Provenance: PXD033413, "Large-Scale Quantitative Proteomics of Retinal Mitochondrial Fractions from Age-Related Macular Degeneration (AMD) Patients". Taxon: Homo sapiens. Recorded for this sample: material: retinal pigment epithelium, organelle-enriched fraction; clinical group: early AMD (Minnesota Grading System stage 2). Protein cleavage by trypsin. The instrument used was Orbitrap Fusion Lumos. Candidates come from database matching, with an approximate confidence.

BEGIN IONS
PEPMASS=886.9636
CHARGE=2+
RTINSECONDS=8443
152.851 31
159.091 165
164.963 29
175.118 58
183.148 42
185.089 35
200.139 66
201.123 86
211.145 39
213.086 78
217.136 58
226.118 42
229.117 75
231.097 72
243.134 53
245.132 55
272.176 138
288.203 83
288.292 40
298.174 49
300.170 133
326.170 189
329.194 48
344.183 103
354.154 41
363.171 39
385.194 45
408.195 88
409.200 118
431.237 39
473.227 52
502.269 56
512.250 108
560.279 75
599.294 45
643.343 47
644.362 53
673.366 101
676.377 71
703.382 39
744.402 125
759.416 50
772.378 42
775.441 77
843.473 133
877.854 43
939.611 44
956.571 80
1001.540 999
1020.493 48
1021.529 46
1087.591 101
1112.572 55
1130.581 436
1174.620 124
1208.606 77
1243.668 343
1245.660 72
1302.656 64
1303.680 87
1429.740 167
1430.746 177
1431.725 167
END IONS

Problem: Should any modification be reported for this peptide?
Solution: No modification to report.

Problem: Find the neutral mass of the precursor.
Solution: 1771.913 Da, where the mass equals 2 times (m/z − 1.00728).

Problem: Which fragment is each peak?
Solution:
y1 +R	175.118
y4 +QAG	431.237
y5 +E	560.279
y6 +L	673.366
y7 +A	744.402
y8 +V	843.473
y9 +L	956.571
y10 +M	1087.591
y11 +S	1174.620
y13 +EQ	1431.725
b2 +DL	229.117
b5 +IEQ	599.294
y12-NH3++	643.343
a2	201.123

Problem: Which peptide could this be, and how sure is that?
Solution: DLIEQSMLVALEQAGR
Conf.: 99%

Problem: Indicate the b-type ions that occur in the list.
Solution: b2 and b5.

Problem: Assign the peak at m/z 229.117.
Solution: It is b2 at m/z 229.117: the first 2 residues (DL), charge 1+.

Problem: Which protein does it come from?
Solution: OTU domain-containing protein 7B (OTUD7B, Q6GQQ9), residues 154 to 169.